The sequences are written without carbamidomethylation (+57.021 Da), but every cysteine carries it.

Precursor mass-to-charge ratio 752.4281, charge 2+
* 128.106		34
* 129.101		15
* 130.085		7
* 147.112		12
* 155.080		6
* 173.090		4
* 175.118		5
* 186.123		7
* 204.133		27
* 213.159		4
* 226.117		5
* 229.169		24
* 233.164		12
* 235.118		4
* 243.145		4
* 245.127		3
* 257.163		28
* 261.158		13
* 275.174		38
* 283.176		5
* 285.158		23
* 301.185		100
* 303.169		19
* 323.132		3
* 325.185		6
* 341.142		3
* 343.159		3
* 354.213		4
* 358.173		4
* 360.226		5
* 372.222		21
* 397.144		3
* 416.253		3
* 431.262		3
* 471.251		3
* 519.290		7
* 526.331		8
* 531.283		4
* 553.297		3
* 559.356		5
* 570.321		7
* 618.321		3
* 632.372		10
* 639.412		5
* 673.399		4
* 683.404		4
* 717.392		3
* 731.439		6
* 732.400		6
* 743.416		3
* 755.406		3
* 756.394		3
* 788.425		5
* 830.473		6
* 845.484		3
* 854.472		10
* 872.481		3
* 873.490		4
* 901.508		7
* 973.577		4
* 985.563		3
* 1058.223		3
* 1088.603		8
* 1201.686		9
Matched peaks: {"147.11": "y(1)+ +K", "204.13": "y(2)+ +G", "301.19": "y(3)+ +P", "372.22": "y(4)+ +A", "519.29": "y(5)+ +F", "632.37": "y(6)+ +L", "731.44": "y(7)+ +V", "973.58": "y(9)+ +NK", "1088.60": "y(10)+ +D", "1201.69": "y(11)+ +L", "303.17": "b(2)+ +(ac)-LF", "416.25": "b(3)+ +L", "531.28": "b(4)+ +D", "872.48": "b(7)+ +NKV", "985.56": "b(8)+ +L", "129.10": "y(1)-H2O+", "130.09": "y(1)-NH3+", "186.12": "y(2)-H2O+", "283.18": "y(3)-H2O+", "354.21": "y(4)-H2O+", "285.16": "b(2)-H2O+", "755.41": "b(6)-H2O+", "756.39": "b(6)-NH3+", "854.47": "b(7)-H2O+", "128.11": "a(1)+", "275.17": "a(2)+", "743.42": "precursor-H2O++", "155.08": "internal PG", "213.16": "internal VL", "226.12": "internal APG", "233.16": "internal FL-CO", "243.15": "internal NK", "261.16": "internal FL", "343.16": "internal LDN", "358.17": "internal DNK", "360.23": "internal VLF", "431.26": "internal VLFA", "471.25": "internal LDNK"}
Top hit: (ac)-LFLDNKVLFAPGK
Confidence in the match: 90%
Could also be: n/a
Chemical formula: C73H114N16O18
Cleavages seen: 10 of 12
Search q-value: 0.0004
From protein: Glutamate dehydrogenase (Fjoh_0708, A5FM33)
Location: 357-369
Taxon: Flavobacterium johnsoniae
Order not fixed by the main ion series: L1-F2, N5-K6

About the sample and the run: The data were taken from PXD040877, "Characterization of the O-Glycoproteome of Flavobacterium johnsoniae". The sample was prepared from Flavobacterium johnsoniae UW101. The sample: strain: UW101; material: soluble fraction; extract: SDS-PAGE gel bands, trypsin digest. The digesting enzyme was trypsin. The spectra were recorded on Orbitrap Fusion Lumos.